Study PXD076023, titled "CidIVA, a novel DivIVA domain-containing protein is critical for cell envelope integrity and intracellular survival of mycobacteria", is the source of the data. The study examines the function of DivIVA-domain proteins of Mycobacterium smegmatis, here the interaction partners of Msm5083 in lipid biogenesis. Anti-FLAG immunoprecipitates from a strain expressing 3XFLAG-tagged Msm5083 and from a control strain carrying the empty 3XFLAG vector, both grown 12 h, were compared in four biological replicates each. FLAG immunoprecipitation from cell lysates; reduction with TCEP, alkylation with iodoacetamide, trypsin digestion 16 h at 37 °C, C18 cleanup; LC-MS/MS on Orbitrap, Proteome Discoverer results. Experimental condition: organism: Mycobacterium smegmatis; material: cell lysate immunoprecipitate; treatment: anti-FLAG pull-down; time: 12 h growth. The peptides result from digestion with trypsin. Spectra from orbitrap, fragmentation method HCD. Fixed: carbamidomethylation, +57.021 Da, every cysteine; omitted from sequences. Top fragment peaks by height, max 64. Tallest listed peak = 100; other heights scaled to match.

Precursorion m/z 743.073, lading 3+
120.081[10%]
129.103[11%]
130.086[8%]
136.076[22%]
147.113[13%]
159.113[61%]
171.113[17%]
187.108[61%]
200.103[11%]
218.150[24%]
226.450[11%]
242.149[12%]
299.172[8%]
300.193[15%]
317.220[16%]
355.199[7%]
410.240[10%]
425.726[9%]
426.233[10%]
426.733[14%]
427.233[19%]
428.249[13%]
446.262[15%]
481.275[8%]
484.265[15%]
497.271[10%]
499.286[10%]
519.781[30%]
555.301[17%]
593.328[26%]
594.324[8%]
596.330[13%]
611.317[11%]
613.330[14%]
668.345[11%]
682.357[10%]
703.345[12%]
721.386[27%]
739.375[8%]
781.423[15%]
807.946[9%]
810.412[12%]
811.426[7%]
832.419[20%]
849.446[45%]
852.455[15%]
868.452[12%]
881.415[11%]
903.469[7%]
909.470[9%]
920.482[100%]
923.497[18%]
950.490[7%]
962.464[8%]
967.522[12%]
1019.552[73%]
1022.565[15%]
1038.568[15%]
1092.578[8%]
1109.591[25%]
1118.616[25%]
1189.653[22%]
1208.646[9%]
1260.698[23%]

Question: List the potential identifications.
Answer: SVIGAANPTGVAAVVAQQFEVAK (0.99)

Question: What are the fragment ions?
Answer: {"120.081": "Imm-F", "129.103": "y(1)-H2O", "130.086": "y(1)-NH3", "147.113": "y(1)", "159.113": "y(3)++", "171.113": "IG internal", "187.108": "b(2)", "200.103": "AQ internal", "218.150": "y(2)", "242.149": "IGA internal", "299.172": "VAQ internal", "300.193": "b(3)", "317.220": "y(3)", "355.199": "PTGV internal", "410.240": "b(5)-H2O", "426.233": "PTGVA internal", "427.233": "VAQQ internal", "428.249": "b(5)", "446.262": "y(4)", "481.275": "b(6)-H2O", "497.271": "PTGVAA internal", "499.286": "b(6)", "593.328": "y(5)", "613.330": "b(7)", "721.386": "y(6)", "807.946": "y(16)++", "811.426": "b(9)", "832.419": "y(7)-NH3", "849.446": "y(7)", "868.452": "b(10)", "920.482": "y(8)", "950.490": "b(11)-NH3", "967.522": "b(11)", "1019.552": "y(9)", "1038.568": "b(12)", "1092.578": "b(13)-NH3", "1109.591": "b(13)", "1118.616": "y(10)", "1189.653": "y(11)", "1260.698": "y(12)"}